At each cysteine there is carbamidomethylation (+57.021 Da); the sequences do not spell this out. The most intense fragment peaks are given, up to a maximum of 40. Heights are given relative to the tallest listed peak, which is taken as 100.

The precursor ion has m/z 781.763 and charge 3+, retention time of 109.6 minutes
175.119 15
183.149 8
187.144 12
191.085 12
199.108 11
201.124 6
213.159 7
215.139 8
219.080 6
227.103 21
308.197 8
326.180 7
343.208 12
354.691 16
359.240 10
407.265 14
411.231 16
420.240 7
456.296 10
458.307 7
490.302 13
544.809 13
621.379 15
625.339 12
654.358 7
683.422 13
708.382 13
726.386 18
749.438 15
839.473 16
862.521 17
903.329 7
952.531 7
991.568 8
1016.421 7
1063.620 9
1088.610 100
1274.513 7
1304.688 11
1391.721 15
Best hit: M[Oxidation]APPLVTLLSSEPEIQYVALR [firm]
Molecular formula: C106H175N25O32S
Calculated monoisotopic mass: 2342.2556 Da
Matched intensity: 73%
Bond coverage: 14 of 20
Protein match: Clathrin/coatomer adaptor adaptin-like N-terminal domain-containing protein (PANT1444_LOCUS19258, A0A7S0NE38)
Species: Phaeocystis antarctica
Measured neutral mass: 2342.267 Da
Order taken from the database: M1-A2, P3-V6, S11-E12, A19-L20
What each peak is:
175.119	y1
187.144	TL-28 internal
191.085	a2
199.108	EP-28 internal
201.124	VT internal
213.159	LV internal
215.139	TL internal
219.080	b2
227.103	EP internal
308.197	PPL internal
359.240	y3
407.265	PPLV internal
458.307	y4
544.809	y9^2
621.379	y5
625.339	b6
708.382	b7-18
726.386	b7
749.438	y6
839.473	b8
862.521	y7
991.568	y8
1088.610	y9
1304.688	y11
1391.721	y12

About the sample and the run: The sample under study is from Phaeocystis antarctica. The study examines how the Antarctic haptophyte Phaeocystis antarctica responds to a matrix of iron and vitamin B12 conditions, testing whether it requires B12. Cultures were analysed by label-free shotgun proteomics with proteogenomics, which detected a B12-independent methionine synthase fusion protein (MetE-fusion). Proteins were subjected to digestion with trypsin. The data come from Q Exactive.